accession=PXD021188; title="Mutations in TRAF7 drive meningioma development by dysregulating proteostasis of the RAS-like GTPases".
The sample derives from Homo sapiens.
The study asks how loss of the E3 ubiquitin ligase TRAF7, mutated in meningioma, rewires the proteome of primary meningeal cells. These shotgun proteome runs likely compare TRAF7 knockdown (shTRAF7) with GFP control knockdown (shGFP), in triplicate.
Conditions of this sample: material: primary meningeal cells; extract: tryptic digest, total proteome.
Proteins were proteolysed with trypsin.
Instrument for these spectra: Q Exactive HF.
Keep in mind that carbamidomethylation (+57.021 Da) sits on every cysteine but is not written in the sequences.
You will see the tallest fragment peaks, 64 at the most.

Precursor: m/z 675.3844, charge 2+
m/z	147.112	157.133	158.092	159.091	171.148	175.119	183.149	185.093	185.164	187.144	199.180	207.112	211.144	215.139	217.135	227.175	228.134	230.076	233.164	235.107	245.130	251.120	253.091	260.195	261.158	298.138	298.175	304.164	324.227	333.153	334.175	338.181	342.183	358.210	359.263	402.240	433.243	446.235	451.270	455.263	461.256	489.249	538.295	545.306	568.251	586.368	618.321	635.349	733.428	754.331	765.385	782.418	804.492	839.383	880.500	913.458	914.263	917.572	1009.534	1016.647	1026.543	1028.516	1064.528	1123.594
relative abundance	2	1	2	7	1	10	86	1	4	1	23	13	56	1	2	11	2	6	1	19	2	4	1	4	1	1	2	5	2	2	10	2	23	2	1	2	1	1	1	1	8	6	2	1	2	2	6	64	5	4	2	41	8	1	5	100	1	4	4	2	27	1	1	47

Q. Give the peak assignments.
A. 175.12 y1, 338.18 y2, 538.30 y4, 635.35 y5, 782.42 y6, 913.46 y7, 1026.54 y8, 1123.59 y9, 227.18 b2, 324.23 b3, 158.09 y1-NH3, 618.32 y5-NH3, 765.39 y6-NH3, 199.18 a2, 183.15 int LP-CO, 185.09 int PS, 211.14 int LP, 217.14 int IM-CO, 245.13 int IM, 298.18 int PSL, 342.18 int PIM, 489.25 int PIMF

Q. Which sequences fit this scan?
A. ILPIMFPSLYR
ID confidence: 99%

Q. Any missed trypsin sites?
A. The peptide contains none.

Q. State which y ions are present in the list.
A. y1, y2, y4, y5, y6, y7, y8 and y9.

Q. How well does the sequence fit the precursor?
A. Theoretical m/z = 675.3861, thus error = -2.6 ppm.

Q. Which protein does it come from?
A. Serine/threonine-protein phosphatase 2A 56 kDa regulatory subunit gamma isoform (PPP2R5C, Q13362), residues 366 to 376.